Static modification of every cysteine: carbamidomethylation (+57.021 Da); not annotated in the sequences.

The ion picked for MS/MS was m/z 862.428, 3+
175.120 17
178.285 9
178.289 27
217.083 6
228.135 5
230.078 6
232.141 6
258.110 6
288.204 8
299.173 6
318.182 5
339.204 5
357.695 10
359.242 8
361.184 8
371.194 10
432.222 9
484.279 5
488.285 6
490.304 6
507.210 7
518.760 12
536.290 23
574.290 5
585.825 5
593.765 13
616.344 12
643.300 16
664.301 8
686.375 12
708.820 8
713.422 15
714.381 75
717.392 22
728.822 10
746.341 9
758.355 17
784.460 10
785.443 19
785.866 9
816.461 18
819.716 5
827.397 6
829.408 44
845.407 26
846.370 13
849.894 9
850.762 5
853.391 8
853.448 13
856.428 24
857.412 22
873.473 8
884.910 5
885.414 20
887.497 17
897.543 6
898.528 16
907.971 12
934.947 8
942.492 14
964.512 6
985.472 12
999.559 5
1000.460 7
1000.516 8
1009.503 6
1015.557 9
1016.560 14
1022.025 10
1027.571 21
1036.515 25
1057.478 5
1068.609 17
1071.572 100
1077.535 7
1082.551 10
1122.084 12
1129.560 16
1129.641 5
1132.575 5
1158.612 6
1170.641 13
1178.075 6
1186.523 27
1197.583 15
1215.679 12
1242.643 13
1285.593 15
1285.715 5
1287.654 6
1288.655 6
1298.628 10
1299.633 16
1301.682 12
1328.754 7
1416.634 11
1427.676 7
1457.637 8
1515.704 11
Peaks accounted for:
m/z 175.120: y1 +R
m/z 288.204: y2 +I
m/z 359.242: y3 +A
m/z 488.285: y4 +E
m/z 714.381: y6 +PE
m/z 357.695: y6^2
m/z 829.408: y7 +D
m/z 942.492: y8 +I
m/z 1197.583: y11 +N(-17.03)GT
m/z 1298.628: y12 +T
m/z 1427.676: y13 +E
m/z 217.083: b2 +TD
m/z 686.375: b6
m/z 785.443: b7 +V
m/z 898.528: b8 +I
m/z 1027.571: b9 +E
m/z 1158.612: b10 +M
m/z 1287.654: b11 +E
m/z 1082.551: y10-18
m/z 856.428: p-18^3
m/z 1288.655: b11 13C
m/z 1299.633: y12 13C
Likeliest peptide: TDLDKLVIEMETN(-17.03)GTIDPEEAIR, probability 0.75
Neutral mass: 2584.262 Da

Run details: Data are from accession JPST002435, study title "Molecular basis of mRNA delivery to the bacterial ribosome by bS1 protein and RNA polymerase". The biological source of the sample is Escherichia coli. Experimental condition: fraction: peptide SEC fraction 8. Digestion was done with trypsin. The instrument was Orbitrap Fusion Lumos, and the fragmentation method was HCD.